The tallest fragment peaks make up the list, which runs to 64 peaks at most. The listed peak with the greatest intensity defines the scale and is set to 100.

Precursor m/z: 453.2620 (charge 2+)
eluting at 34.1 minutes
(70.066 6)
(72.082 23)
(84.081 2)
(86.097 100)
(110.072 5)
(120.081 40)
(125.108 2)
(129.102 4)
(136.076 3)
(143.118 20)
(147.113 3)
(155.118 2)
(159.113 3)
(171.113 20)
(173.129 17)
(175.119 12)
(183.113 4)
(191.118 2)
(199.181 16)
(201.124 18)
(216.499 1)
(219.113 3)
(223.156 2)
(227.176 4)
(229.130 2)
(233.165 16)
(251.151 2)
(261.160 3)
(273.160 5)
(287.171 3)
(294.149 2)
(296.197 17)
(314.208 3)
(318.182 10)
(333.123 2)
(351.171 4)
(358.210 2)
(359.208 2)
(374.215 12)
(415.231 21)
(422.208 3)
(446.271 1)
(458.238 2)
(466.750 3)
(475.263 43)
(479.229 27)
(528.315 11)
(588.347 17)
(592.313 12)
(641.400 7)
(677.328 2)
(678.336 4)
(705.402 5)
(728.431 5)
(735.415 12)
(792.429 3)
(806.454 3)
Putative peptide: LSLIGAGM(ox)K (confident, 99%)
Elemental formula: C39H72N10O12S | Mass error: +4.7 ppm | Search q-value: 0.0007 | From protein: Aspartokinase (ask, Q0RT24) | Position in protein: 347-355 | Taxon: Frankia alni
Peak annotations: 84.081 (imm. K-NH3) | 86.097 (imm. L/I) | 129.102 (y1-H2O) | 147.113 (y1) | 173.129 (a2) | 183.113 (b2-H2O) | 201.124 (b2) | 287.171 (y3-CH4SO) | 294.149 (y2) | 296.197 (b3-H2O) | 314.208 (b3) | 333.123 (int. GAGM(ox)) | 351.171 (y3) | 358.210 (y4-CH4SO) | 415.231 (y5-CH4SO) | 422.208 (y4) | 479.229 (y5) | 528.315 (y6-CH4SO) | 592.313 (y6) | 641.400 (y7-CH4SO) | 705.402 (y7) | 728.431 (y8-CH4SO) | 792.429 (y8)
Looks chimeric with: VAFITGAAR, 2+, precursor 453.26. Ions: 171.113 (b2) | 175.119 (y1) | 318.182 (b3) | 374.215 (y4) | 475.263 (y5) | 588.347 (y6) | 735.415 (y7) | 806.454 (y8)

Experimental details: Sample: Frankia alni ACN14a. Digestion: trypsin. Acquisition instrument: Q Exactive.